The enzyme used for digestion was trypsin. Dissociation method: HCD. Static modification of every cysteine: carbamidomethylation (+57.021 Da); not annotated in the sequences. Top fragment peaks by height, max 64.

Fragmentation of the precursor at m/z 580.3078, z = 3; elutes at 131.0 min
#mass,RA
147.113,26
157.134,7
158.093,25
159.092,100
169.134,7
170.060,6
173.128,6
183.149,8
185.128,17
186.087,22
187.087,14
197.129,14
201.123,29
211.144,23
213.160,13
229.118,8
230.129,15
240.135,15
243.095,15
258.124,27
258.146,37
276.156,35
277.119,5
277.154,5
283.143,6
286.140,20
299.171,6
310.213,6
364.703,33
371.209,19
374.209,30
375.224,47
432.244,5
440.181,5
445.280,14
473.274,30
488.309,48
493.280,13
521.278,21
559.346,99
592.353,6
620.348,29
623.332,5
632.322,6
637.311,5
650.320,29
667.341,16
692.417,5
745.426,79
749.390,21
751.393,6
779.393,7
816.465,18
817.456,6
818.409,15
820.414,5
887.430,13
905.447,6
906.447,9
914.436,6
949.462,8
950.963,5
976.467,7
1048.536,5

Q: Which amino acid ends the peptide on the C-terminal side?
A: Lysine (K).

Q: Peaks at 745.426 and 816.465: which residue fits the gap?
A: With a residue mass of 71.037, alanine (A) matches the gap of 71.039.

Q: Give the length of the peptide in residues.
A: The peptide is 15 residues long.

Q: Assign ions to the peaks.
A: y1 (147.113); y2 (276.156); y3 (375.224); y4 (488.309); y5 (559.346); y6 (745.426); y7 (816.465); y14^2+ (820.414); b2 (197.129); b3 (310.213); b4 (473.274); b5 (620.348); b6 (749.390); y2-18 (258.146); y6-17^2+ (364.703); b7-18 (818.409); b8-18 (905.447); a2 (169.134); a4 (445.280); a5 (592.353); AL-28 internal (157.134); PL-28 internal (183.149); AL internal (185.128); VE-28 internal (201.123); PL internal (211.144); LV internal (213.160); VE internal (229.118); AW-28 internal (230.129); AW internal (258.124); FE internal (277.119); LY internal (277.154); WAL internal (371.209); PLY internal (374.209); YFE internal (440.181); PLYF internal (521.278); PLYFE internal (650.320); W immonium (159.092)

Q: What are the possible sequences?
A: VPLYFESSAWALVEK
ID confidence: 99%

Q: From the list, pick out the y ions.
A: y1, y2, y3, y4, y5, y6, y7 and y14.

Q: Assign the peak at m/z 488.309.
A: The ion y4 accounts for m/z 488.309: the last 4 residues (LVEK), charge 1+.

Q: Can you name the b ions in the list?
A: b2, b3, b4, b5 and b6.